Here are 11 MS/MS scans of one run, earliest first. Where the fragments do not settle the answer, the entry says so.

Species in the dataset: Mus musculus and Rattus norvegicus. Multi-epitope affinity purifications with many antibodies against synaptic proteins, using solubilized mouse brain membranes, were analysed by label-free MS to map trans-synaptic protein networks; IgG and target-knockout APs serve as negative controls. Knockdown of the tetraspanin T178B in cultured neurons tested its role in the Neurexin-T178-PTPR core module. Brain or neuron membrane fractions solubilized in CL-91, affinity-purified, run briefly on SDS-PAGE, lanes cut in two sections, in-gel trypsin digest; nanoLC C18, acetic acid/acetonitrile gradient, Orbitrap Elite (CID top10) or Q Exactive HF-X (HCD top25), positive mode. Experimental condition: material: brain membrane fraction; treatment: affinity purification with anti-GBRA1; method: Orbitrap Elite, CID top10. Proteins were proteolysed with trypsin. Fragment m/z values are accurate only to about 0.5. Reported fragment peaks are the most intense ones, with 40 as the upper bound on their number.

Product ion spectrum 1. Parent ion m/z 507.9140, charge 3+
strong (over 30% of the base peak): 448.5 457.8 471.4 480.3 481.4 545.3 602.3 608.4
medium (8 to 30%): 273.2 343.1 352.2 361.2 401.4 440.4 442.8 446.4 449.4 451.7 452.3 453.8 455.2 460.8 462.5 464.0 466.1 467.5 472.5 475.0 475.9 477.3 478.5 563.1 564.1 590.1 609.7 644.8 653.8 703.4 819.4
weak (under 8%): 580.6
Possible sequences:
  NTKYTPNTGPSADR (99%)
Molecular formula: C63H100N20O24; Matched intensity: 52%; Bonds covered: 7 of 13; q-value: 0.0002; Protein: MAM domain-containing glycosylphosphatidylinositol anchor protein 2 (Mdga2, P60755); Neutral mass: 1520.720 Da; Order not fixed by the main ion series: N1-T2, Y4-T5, P6-N7, P10-S11, A12-R14
Fragment matches: b9-18^2 480.3 | y5 545.3 | y9^2 457.8 | y6 602.3 | b5 608.4 | y2-17 or y5^2 273.2 | b8^2 460.8 | b7 819.4 | y12^2 653.8 | y11^2 590.1 | y7^2 352.2 | b7-18^2 401.4 | y3 361.2 | y7 703.4 | y11-18^2 580.6

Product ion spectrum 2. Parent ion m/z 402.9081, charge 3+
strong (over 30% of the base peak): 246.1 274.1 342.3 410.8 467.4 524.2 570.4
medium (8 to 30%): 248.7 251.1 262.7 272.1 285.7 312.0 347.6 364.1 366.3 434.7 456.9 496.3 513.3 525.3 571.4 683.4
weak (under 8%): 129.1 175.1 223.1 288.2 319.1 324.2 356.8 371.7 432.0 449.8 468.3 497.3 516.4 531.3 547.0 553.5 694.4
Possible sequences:
  TSPVKGIITYK (99%)
Molecular formula: C56H95N13O16; Matched intensity: 45%; Bonds covered: 4 of 10; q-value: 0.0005; Protein: Neuregulin 4 (Nrg4, A0ABK0LE13); Neutral mass: 1205.702 Da; Order not fixed by the main ion series: S2-K5, I8-K11
Fragment matches: b6 570.4 | y4 524.2 | b7^2 342.3 | b6^2 285.7 | b5 513.3 | y6^2 347.6 | b6 iso1 571.4 | b7 683.4 | y4 iso1 525.3 | y4^2 262.7 | y10^2 553.5 | y5^2 319.1 | y1-18 129.1 | y6 694.4

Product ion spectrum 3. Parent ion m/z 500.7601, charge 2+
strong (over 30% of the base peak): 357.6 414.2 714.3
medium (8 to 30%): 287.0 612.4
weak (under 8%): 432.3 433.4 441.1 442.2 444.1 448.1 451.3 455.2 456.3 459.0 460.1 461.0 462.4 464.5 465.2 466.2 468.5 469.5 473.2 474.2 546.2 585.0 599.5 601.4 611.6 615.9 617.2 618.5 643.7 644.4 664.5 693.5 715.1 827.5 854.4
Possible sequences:
  (ac)-MLPAQEAAK (95%)
Molecular formula: C43H73N11O14S; Matched intensity: 72%; Bonds covered: 5 of 8; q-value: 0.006; Neutral mass: 999.506 Da; Order not fixed by the main ion series: Q5-A8
Fragment matches: y7^2 357.6 | y7 714.3 | y8^2 414.2 | b2 287.0 | y8 827.5 | y6 617.2 | y5 546.2 | b8 854.4 | b4 455.2

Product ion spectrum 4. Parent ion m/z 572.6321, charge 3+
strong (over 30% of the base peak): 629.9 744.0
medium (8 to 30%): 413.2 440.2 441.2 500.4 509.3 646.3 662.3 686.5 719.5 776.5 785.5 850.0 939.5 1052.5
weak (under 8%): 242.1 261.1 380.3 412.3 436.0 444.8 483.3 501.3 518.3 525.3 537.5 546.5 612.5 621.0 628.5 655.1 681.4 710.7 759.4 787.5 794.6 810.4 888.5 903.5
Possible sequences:
  QTDLLQEELKQENK (99%)
Molecular formula: C72H122N20O28; Matched intensity: 78%; Bonds covered: 10 of 13; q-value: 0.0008; Protein: LHFPL tetraspan subfamily member 4 protein (Lhfpl4, Q5U4E0); Neutral mass: 1714.874 Da; Order not fixed by the main ion series: L5-Q6, Q11-E12, N13-K14
Fragment matches: y10^2 629.9 | y12^2 744.0 | y8^2 509.3 | y11^2 686.5 | b4-17 441.2 | b12-18^2 719.5 | b13-18^2 776.5 | y8-18^2 or y4-18 500.4 | b4-18 440.2 | y5 646.3 | b9-18 1052.5 | b13^2 or y13-18^2 785.5 | b8-18 939.5 | y2 261.1 | y6 759.4 | y4 518.3 | b7-18 810.4 | y6^2 380.3 | b6-18 681.4 | y13^2 794.6 | y7 888.5 | y7^2 444.8

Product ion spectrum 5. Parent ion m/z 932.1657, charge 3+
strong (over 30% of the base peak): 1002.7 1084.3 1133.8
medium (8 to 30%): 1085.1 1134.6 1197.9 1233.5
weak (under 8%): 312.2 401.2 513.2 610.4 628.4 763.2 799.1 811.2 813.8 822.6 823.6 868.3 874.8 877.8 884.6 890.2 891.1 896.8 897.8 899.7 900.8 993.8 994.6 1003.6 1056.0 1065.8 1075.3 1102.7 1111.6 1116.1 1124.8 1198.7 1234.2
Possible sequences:
  (ac)-TSVAKVYYSQTTQTESRPLVAPGIR (90%)
Molecular formula: C123H200N34O40; Matched intensity: 76%; Bonds covered: 10 of 24; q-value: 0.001; Neutral mass: 2793.475 Da; Order not fixed by the main ion series: T1-V3, Y8-S9, T12-E15, S16-R17, P18-R25
Fragment matches: y19^2 1084.3 | y20^2 1133.8 | y18^2 1002.7 | y21^2 1197.9 | y22^2 1233.5 | y8 822.6 | b6 628.4 | b6-18 610.4 | y16^2 877.8 | y15^2 813.8 | y10 1065.8 | y8 iso1 823.6 | y14^2 763.2 | b3-18 312.2 | y20-18^2 1124.8 | b4 401.2

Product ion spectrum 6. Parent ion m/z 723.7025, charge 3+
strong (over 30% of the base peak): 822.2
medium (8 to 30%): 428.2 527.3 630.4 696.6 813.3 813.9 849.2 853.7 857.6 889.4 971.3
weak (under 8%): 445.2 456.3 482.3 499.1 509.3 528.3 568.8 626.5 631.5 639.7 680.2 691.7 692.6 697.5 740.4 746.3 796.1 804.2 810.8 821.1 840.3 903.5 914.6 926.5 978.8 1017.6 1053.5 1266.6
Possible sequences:
  VDGALAPGEGSVVNWSGQGLQK (90%)
Molecular formula: C94H149N27O32; Matched intensity: 54%; Bonds covered: 7 of 21; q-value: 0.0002; Neutral mass: 2168.086 Da; Order not fixed by the main ion series: V1-L5, P7-V12, W15-S16, G17-Q18, G19-K22
Fragment matches: y16^2 822.2 | y17^2 857.6 | y6 630.4 | b6 527.3 | y17-17^2 849.2 | y8 903.5 | y6 iso1 631.5 | b12 1053.5 | y4 445.2 | y9 1017.6 | b5 456.3 | b14 1266.6 | b6 iso1 528.3

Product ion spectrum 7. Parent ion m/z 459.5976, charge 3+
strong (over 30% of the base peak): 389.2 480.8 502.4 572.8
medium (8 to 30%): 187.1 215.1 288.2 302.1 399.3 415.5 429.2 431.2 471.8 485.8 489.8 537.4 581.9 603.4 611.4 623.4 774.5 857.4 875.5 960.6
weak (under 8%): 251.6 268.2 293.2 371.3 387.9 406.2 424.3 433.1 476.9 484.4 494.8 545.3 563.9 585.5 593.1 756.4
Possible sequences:
  LTALPDYTLTLR (99%)
Molecular formula: C63H105N15O19; Matched intensity: 88%; Bonds covered: 7 of 11; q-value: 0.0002; Neutral mass: 1375.771 Da; Order not fixed by the main ion series: L1-T2, A3-L4, P5-D6, L11-R12
Fragment matches: y8-18^2 480.8 | y3 389.2 | y10-18^2 572.8 | y4 502.4 | b9-18^2 485.8 | y5 603.4 | b7 774.5 | b6 611.4 | y8^2 489.8 | b2 215.1 | y9-18^2 537.4 | b8-18^2 429.2 | b4 399.3 | b8-18 857.4 | y11-18^2 623.4 | y8-18 or a9 960.6 | y2 288.2 | b8 875.5 | y10^2 581.9 | a2 187.1 | y5^2 302.1 | b9^2 494.8 | y5-18 585.5 | y4-18 484.4 | b3-18 268.2 | b7-18 756.4 | b7^2 387.9 | b10^2 545.3

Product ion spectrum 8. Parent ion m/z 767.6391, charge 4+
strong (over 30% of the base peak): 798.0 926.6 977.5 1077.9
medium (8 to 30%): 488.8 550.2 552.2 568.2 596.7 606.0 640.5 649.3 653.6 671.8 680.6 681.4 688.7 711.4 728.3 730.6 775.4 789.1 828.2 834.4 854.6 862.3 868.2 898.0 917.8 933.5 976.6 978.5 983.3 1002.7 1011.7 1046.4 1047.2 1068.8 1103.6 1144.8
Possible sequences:
  GGGGPGGGAPGGPGLGLGSLGEERFPVVNTAYGR (90%)
Molecular formula: C133H207N41O43; Matched intensity: 53%; Bonds covered: 12 of 33; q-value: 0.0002; Neutral mass: 3066.527 Da; Order not fixed by the main ion series: G1-A9, P10-G14, G21-E23, R24-F25, P26-V27, N29-R34
Fragment matches: y14^2 798.0 | y17^2 926.6 | y25^3 834.4 | b9-18 or y5-17 550.2 | y19^2 1011.7 | y16^2 898.0 | b15 or b25^2 1046.4 | y15^2 854.6 | y9^2 488.8 | b9 568.2 | b16 1103.6 | y9 976.6 | b27^2 1144.8 | y18^2 983.3 | y6 681.4 | b14 933.5 | y11^2 640.5

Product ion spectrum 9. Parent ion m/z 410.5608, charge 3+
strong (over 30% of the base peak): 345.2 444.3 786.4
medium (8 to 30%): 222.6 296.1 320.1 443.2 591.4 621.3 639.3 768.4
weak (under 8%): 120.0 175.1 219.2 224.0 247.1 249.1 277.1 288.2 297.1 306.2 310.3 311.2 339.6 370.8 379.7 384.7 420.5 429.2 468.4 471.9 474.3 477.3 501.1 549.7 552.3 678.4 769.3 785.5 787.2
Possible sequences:
  LYQFSFVGLR (99%)
Molecular formula: C60H88N14O14; Matched intensity: 87%; Bonds covered: 6 of 9; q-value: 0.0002; Neutral mass: 1228.661 Da; Order not fixed by the main ion series: L1-Y2, Q3-F4, L9-R10
Fragment matches: y3 345.2 | y4 444.3 | b6 786.4 | b7^2 443.2 | b5-18 621.3 | y5 591.4 | b6-18 768.4 | b5 639.3 | y5^2 296.1 | y4^2 222.6 | b5^2 320.1 | b6-18^2 384.7 | b4 552.3 | y2 288.2 | F immonium 120.0 | b5-18^2 311.2 | y8-18^2 468.4 | a2 249.1 | b2 277.1 | b6 iso1 787.2 | y6 678.4

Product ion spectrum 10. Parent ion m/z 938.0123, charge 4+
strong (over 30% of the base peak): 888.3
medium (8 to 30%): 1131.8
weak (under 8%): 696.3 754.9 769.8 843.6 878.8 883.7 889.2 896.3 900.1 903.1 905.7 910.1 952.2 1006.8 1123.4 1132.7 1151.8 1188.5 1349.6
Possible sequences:
  LSPPGGSGSGVPGGGPLLPTAGRELPPEEELVSLQLKR (60%)
Neutral mass: 3748.020 Da
Fragment matches: y20^2 1131.8 | y27^3 952.2

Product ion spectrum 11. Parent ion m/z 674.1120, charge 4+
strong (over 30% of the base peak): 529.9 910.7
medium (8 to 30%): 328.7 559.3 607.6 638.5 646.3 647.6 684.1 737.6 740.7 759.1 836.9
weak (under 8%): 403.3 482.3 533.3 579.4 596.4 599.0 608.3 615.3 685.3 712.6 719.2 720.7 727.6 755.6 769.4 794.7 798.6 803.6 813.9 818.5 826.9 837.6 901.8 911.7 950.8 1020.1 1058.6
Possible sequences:
  AALPGDVLGPVTQFLGVPYAAPPTGER (90%)
Molecular formula: C124H193N31O36; Matched intensity: 31%; Bonds covered: 9 of 26; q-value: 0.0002; Neutral mass: 2692.419 Da; Order not fixed by the main ion series: A1-L8, P10-F14, G16-V17, P18-Y19, P23-R27
Fragment matches: y10^2 529.9 | y5 559.3 | y6^2 328.7 | b8 737.6 | y6-18 638.5 | b15^2 740.7 | b14^2 684.1 | y7 727.6 | b9 794.7 | y18^2 950.8 | y10 1058.6 | y8 798.6